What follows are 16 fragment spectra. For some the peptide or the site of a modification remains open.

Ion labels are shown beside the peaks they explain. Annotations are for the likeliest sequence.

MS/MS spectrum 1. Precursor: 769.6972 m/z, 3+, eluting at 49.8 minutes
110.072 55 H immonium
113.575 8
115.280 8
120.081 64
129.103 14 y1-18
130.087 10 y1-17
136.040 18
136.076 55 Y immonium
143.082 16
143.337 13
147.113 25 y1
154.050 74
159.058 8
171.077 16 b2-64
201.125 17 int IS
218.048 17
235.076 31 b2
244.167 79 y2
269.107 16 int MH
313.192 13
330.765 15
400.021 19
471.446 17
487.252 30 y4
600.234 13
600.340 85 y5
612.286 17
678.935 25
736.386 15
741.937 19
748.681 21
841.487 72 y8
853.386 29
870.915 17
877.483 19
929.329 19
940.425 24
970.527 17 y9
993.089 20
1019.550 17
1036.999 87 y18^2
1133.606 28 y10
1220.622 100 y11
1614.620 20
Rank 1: SM(+15.99)DENLMHISYEAGILENPK
ID confidence: 90%
Other possibilities: n/a
PTMs: oxidation on M2
Monoisotopic mass: 2306.0559 Da
Protein's organism: Homo sapiens

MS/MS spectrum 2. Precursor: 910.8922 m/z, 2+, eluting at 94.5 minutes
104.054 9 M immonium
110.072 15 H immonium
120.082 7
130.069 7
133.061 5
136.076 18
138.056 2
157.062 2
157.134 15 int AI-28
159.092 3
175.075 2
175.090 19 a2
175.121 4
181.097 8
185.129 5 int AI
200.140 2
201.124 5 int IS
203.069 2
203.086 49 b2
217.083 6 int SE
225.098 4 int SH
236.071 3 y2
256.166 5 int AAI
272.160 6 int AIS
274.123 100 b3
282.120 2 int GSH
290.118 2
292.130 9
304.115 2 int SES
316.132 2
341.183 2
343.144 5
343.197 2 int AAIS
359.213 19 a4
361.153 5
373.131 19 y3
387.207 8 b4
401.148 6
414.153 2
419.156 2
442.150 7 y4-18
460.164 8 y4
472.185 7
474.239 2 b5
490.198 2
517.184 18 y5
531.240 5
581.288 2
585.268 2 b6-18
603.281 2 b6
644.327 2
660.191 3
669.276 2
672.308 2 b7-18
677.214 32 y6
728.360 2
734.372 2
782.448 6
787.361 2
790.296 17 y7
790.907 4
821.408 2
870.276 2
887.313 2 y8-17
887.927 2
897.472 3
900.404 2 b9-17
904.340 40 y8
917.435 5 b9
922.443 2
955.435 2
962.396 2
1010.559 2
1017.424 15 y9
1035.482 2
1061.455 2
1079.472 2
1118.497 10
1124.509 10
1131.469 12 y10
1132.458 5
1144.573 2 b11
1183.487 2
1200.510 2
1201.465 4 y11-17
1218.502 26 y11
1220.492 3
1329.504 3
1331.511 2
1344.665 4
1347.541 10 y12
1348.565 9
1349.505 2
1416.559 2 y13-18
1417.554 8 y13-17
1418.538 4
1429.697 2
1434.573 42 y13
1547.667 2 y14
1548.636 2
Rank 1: MAAISESNINLC(+57.02)GSHC(+57.02)G
ID confidence: 99%
Other possibilities: n/a
PTMs: carbamidomethylation on C12 and carbamidomethylation on C16
Monoisotopic mass: 1819.7651 Da
Protein's organism: Homo sapiens

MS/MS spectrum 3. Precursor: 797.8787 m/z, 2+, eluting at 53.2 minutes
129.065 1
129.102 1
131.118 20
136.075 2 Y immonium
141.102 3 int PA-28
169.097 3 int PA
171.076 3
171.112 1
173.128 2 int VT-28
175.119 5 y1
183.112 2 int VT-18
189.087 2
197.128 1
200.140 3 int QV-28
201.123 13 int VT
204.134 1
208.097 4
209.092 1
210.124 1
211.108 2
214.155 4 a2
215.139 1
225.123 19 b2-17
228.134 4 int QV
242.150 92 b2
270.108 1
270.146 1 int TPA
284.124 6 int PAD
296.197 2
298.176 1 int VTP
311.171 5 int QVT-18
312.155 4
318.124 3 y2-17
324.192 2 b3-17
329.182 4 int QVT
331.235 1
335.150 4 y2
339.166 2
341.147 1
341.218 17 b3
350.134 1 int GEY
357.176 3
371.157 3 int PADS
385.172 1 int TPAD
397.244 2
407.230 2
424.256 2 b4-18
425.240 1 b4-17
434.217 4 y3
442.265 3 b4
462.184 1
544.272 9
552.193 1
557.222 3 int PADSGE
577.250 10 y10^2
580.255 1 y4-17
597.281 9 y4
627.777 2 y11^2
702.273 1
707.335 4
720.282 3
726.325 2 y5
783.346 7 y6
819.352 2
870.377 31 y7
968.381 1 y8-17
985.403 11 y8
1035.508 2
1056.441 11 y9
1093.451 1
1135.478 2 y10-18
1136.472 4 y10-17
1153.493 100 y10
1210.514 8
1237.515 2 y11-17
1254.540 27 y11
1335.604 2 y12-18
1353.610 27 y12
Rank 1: LQVTPADSGEYVC(+57.02)R
ID confidence: 99%
Other possibilities: n/a
PTMs: carbamidomethylation on C13
Monoisotopic mass: 1593.7457 Da
Protein's organism: Homo sapiens

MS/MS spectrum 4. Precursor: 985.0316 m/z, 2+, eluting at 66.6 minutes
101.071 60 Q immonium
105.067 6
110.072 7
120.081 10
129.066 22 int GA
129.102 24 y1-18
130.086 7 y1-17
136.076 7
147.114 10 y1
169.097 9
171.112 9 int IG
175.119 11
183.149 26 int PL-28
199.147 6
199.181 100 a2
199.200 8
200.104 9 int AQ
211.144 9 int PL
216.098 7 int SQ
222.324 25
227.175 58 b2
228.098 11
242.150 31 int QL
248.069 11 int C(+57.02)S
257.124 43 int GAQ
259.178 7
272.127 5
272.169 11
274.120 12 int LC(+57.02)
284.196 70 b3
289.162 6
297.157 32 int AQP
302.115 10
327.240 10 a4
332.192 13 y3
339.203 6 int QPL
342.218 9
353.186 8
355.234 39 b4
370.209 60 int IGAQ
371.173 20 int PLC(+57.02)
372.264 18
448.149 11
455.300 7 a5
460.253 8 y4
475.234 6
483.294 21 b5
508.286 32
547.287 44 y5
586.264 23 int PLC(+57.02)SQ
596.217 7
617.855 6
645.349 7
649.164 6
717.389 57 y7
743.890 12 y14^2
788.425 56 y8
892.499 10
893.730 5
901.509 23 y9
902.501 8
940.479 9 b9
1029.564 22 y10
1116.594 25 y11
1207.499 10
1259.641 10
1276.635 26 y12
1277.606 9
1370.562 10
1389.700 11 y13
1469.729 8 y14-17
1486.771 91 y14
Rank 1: IIGAQPLC(+57.02)SQLAGLSQGQK
ID confidence: 99%
Other possibilities: n/a
PTMs: carbamidomethylation on C8
Monoisotopic mass: 1968.0462 Da
Protein's organism: Homo sapiens

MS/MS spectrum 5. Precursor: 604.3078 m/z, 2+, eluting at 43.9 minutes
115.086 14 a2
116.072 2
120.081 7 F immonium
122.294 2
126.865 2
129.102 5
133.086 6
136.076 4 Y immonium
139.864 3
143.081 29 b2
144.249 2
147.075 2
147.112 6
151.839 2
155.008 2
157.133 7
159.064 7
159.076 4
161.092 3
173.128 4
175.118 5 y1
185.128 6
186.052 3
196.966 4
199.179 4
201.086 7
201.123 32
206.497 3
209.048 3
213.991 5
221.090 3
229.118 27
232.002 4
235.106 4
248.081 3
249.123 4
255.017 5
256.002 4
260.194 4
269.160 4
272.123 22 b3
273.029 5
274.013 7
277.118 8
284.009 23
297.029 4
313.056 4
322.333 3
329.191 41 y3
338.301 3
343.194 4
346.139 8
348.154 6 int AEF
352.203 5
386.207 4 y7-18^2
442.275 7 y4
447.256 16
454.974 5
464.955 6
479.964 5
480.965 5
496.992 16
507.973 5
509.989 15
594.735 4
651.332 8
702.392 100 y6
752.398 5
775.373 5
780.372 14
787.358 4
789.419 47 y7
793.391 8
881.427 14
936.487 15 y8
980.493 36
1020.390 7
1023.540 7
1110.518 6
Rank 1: AAEFSPYLPGR
ID confidence: 99%
Other possibilities: n/a
PTMs: none
Monoisotopic mass: 1206.6033 Da
Protein's organism: Homo sapiens

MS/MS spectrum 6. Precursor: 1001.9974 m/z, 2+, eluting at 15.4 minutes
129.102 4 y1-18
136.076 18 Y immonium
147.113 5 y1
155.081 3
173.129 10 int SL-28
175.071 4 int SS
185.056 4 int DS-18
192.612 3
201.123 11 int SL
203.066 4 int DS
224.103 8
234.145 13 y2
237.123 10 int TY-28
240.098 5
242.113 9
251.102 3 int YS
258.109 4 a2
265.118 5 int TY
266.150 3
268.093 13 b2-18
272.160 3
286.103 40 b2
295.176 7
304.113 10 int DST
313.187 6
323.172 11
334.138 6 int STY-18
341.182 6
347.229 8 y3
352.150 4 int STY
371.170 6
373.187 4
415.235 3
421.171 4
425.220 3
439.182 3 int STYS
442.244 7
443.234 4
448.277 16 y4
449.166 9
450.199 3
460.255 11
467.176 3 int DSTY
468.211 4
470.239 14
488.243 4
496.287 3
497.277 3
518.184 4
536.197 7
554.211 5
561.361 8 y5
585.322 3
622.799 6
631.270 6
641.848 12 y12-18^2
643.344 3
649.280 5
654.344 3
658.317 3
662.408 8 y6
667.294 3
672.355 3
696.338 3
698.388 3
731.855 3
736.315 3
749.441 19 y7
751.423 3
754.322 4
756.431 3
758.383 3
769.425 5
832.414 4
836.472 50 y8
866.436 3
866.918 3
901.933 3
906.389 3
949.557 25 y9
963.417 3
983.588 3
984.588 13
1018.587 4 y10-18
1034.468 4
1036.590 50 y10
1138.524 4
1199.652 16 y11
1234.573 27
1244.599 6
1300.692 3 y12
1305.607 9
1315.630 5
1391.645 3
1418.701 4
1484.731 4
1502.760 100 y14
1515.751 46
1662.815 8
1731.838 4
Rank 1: (+42.01)-QDSKDSTYSLSSTLTLSK
ID confidence: 99%
Other possibilities: n/a
PTMs: acetylation on the N-terminus
Monoisotopic mass: 2001.9742 Da

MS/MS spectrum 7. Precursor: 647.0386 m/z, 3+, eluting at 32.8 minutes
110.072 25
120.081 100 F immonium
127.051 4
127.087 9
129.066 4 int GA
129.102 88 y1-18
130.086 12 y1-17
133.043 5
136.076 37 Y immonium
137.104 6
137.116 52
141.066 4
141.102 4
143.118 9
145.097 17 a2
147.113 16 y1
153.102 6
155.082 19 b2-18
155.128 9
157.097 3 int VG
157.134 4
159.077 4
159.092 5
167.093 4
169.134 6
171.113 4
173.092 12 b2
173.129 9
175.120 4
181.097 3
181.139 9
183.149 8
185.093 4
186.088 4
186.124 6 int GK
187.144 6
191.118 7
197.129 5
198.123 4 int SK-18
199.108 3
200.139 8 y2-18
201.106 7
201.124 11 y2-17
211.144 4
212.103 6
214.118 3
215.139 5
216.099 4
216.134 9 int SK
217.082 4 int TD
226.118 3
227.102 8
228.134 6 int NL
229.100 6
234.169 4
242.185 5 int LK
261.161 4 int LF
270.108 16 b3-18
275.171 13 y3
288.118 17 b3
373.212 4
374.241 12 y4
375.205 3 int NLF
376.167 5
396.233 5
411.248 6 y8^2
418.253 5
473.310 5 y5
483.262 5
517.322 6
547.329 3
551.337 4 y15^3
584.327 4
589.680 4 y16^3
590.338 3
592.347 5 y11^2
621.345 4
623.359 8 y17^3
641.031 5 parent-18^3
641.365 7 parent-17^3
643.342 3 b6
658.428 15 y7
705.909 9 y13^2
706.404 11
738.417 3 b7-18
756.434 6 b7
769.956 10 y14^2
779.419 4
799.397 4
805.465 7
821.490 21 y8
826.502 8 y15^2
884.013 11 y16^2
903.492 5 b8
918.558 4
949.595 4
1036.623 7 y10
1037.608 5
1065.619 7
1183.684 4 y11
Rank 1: ATDLKNLFSKYGKVVGAK
ID confidence: 99%
Other possibilities: n/a
PTMs: none
Monoisotopic mass: 1938.0938 Da

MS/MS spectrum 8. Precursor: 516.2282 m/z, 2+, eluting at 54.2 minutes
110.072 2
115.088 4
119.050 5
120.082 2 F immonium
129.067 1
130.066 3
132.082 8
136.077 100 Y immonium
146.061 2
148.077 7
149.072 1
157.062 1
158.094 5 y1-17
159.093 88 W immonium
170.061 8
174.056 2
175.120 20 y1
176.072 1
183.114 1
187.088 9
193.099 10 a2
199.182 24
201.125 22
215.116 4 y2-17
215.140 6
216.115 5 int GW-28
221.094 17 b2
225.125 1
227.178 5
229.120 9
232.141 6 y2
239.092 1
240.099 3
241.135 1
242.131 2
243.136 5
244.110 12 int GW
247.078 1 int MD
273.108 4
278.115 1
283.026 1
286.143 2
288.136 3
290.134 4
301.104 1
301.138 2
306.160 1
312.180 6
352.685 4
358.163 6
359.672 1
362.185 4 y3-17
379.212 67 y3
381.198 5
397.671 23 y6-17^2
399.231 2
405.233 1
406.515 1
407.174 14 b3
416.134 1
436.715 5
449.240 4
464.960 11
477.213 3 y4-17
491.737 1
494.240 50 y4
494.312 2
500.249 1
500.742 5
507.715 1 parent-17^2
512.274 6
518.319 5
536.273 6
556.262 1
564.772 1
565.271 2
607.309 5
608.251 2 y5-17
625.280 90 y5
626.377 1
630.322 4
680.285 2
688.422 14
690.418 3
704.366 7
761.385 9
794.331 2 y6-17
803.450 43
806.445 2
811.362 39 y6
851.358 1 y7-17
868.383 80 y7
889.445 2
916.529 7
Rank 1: YGWMDFGR
ID confidence: 99%
Other possibilities: n/a
PTMs: none
Monoisotopic mass: 1030.4331 Da
Protein's organism: Homo sapiens
Apparently also in the isolation window: PWLEQQGPASHHR (3+, m/z 514.93): 312.180 (y2), 449.240 (y3), 536.273 (y4), 607.309 (y5), 704.366 (y6), 761.385 (y7), 889.445 (y8)

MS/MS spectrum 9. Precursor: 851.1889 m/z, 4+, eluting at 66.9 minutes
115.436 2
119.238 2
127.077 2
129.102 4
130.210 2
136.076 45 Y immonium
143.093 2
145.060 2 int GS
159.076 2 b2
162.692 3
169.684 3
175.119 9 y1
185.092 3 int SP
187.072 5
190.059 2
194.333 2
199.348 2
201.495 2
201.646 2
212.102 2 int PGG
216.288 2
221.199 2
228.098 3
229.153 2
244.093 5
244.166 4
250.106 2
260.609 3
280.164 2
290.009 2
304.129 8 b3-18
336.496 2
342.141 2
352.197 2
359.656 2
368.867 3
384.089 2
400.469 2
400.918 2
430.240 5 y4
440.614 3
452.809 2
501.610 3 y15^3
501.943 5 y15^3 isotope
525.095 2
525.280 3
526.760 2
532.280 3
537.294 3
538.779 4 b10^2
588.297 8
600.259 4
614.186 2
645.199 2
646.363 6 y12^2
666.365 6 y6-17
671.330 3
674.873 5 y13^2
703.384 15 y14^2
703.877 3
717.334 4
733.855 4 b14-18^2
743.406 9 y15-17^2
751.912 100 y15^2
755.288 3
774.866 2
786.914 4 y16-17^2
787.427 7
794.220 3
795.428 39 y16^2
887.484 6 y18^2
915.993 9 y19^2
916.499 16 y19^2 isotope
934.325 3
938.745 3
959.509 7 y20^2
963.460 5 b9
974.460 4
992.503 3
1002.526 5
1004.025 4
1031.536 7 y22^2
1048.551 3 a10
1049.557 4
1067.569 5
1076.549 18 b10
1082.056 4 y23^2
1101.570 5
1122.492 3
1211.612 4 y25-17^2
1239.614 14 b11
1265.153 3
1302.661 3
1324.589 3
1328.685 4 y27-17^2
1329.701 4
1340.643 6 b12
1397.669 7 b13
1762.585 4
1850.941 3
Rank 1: ASYPPRGFSLYTGSSGALSPGGPQAQIAPRPASR
ID confidence: 90%
Other possibilities: n/a
PTMs: none
Monoisotopic mass: 3400.7276 Da
Protein's organism: Homo sapiens

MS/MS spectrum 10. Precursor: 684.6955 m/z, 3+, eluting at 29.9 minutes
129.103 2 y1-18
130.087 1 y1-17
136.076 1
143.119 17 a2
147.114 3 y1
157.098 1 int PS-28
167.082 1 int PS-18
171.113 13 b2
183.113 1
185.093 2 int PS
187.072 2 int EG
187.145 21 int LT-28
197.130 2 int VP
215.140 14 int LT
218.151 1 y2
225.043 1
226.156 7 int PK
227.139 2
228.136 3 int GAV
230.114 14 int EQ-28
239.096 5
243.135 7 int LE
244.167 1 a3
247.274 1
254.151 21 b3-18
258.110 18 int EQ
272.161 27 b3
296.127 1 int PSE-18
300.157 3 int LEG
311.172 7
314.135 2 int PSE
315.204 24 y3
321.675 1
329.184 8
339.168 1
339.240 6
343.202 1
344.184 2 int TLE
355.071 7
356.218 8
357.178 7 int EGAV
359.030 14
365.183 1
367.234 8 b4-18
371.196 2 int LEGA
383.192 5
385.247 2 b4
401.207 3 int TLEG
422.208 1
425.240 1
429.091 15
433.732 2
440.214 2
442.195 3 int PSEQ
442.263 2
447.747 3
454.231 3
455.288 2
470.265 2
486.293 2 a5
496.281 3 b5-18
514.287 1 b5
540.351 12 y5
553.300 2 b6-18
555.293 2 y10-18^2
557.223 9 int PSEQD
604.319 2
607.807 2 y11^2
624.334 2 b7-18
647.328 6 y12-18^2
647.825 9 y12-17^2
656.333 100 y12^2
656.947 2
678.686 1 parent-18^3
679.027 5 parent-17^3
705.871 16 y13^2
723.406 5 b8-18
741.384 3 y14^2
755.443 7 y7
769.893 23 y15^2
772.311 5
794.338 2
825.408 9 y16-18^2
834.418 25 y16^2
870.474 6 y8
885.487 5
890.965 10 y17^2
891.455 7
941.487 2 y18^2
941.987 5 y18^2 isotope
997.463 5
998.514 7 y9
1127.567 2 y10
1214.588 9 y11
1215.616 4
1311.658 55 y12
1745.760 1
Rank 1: GLTLEGAVPSEQDSQPKPAK
ID confidence: 99%
Other possibilities: n/a
PTMs: none
Monoisotopic mass: 2051.0535 Da
Protein's organism: Homo sapiens

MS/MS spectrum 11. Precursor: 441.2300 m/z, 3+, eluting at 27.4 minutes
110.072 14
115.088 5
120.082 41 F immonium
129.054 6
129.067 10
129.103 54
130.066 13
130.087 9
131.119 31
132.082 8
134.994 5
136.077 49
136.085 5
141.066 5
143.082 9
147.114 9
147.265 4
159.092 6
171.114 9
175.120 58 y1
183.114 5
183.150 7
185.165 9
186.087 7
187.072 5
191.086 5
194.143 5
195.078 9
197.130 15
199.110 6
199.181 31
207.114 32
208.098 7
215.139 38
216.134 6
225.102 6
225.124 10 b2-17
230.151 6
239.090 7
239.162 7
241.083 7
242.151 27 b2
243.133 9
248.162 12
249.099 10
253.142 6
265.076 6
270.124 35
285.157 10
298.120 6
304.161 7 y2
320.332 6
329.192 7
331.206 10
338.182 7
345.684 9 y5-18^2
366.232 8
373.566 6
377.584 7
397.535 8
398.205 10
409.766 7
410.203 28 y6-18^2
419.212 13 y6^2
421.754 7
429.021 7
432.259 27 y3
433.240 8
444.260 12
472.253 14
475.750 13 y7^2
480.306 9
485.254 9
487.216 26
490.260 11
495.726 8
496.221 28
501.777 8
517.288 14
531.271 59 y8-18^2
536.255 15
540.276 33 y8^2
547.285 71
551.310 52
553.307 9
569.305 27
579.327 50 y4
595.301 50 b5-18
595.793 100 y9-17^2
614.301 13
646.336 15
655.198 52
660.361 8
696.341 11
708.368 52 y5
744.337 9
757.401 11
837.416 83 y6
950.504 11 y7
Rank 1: LQELEEFKER at M+1
ID confidence: 80%
Other possibilities: LQ(+0.98)ELEEFKER - 10%

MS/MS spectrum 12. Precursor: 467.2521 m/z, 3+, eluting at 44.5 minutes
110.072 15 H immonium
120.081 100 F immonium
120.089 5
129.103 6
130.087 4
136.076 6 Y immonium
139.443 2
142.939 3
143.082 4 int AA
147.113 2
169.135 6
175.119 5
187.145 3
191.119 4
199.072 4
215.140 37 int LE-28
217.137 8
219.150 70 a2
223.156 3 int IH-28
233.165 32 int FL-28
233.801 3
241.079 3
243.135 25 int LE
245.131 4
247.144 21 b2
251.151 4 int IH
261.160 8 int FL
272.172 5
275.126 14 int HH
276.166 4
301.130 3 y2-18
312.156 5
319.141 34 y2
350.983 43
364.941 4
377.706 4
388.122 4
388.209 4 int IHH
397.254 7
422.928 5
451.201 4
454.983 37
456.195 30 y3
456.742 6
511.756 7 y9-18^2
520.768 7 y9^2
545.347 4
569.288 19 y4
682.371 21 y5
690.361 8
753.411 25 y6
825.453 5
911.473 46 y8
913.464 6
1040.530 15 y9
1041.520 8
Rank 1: VFLESAALIHHY
ID confidence: 99%
Other possibilities: n/a
PTMs: none
Monoisotopic mass: 1398.7296 Da
Protein's organism: Homo sapiens

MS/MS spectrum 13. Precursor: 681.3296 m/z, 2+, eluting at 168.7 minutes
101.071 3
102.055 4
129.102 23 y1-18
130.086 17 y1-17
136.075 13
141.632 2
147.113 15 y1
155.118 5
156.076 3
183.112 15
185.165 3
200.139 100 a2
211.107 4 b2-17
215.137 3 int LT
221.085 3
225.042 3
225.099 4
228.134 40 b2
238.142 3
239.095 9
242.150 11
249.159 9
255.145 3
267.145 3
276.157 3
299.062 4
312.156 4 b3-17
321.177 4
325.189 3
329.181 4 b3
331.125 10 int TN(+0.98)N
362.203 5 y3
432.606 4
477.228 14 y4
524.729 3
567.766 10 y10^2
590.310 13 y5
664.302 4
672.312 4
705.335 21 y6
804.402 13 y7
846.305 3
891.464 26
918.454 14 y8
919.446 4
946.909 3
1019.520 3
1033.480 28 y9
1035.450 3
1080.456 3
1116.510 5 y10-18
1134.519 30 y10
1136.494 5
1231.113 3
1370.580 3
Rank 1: NLTN(+0.98)NVDLDNTK
ID confidence: 85%
Other possibilities: NLTNN(+0.98)VDLDNTK - 10%
PTMs: deamidation on N4
Monoisotopic mass: 1360.6470 Da
Protein's organism: Homo sapiens

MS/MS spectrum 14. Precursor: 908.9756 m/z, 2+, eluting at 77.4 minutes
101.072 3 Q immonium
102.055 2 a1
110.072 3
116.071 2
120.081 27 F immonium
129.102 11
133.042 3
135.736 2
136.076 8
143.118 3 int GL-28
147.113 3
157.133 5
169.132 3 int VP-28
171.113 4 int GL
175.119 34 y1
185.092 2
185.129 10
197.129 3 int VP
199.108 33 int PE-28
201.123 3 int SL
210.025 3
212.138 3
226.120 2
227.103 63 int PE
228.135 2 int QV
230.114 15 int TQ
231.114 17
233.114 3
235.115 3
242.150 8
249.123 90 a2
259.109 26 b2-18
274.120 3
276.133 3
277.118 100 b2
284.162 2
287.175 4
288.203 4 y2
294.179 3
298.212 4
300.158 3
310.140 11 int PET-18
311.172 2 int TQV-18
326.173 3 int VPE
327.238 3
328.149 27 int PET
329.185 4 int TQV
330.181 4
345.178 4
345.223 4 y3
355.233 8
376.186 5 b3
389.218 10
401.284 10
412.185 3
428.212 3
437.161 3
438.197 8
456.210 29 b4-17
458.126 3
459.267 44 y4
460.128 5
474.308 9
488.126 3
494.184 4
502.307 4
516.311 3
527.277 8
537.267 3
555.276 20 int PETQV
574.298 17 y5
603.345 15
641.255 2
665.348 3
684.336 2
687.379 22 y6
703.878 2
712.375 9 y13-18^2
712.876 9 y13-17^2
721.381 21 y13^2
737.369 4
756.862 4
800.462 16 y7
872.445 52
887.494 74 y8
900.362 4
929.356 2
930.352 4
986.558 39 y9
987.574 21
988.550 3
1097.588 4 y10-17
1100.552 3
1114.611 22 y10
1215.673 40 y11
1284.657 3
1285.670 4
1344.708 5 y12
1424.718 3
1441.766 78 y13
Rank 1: Q(+0.98)FVPETQVSLLDNGLR
ID confidence: 99%
Other possibilities: n/a
PTMs: deamidation on Q1
Monoisotopic mass: 1815.9367 Da
Protein's organism: Homo sapiens

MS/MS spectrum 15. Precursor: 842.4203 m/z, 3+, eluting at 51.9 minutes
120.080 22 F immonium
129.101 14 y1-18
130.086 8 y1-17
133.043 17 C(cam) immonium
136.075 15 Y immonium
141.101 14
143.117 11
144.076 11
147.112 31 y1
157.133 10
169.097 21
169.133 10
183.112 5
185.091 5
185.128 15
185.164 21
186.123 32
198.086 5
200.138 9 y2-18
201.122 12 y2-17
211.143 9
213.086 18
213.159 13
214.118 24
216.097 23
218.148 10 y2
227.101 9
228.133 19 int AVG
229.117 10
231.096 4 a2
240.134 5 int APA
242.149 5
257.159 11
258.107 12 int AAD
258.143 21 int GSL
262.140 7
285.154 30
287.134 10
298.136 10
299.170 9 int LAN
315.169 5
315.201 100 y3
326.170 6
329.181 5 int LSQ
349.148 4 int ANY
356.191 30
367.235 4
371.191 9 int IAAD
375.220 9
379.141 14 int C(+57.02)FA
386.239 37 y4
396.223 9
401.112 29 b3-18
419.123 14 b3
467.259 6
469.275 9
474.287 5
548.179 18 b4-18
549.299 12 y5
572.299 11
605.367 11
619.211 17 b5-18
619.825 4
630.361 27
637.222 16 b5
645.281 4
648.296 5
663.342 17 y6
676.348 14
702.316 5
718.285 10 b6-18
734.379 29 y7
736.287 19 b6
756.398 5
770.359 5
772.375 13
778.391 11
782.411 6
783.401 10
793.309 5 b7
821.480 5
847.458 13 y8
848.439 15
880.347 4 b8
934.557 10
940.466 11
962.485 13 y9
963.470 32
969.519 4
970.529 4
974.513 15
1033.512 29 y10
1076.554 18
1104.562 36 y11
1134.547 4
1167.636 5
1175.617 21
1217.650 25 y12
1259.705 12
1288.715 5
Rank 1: EEC(+57.02)FAVGSLSQVIAADLANYAPAK at M+1
ID confidence: 90%
Other possibilities: n/a
PTMs: carbamidomethylation on C3
Monoisotopic mass: 2523.2315 Da
Protein's organism: Homo sapiens

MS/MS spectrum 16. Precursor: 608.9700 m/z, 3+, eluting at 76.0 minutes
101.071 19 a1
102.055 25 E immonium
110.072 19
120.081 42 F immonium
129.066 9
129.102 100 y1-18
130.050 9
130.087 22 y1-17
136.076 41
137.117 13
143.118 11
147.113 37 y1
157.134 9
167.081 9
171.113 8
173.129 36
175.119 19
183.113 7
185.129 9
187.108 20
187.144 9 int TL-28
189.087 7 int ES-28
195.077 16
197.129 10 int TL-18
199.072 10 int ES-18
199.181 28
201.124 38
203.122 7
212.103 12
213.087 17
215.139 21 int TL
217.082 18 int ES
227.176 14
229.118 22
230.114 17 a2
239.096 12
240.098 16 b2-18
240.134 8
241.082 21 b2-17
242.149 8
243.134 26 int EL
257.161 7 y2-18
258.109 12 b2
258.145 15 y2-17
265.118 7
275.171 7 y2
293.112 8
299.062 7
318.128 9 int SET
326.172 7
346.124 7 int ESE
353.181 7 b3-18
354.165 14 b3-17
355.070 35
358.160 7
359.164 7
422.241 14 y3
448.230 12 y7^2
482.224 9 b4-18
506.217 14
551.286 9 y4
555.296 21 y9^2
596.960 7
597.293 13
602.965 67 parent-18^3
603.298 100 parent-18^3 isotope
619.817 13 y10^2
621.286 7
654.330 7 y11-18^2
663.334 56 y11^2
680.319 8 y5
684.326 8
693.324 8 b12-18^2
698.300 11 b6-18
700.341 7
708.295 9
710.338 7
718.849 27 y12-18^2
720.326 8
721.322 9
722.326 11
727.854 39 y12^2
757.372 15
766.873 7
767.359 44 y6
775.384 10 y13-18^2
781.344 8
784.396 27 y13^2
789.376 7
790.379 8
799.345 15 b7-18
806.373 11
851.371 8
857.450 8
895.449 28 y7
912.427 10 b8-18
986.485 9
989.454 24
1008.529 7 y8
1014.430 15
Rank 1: QELESETLKSEEFQK
ID confidence: 99%
Other possibilities: n/a
PTMs: none
Monoisotopic mass: 1823.8789 Da
Protein's organism: Homo sapiens

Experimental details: The origin of the sample is Homo sapiens. Fragmentation method: HCD.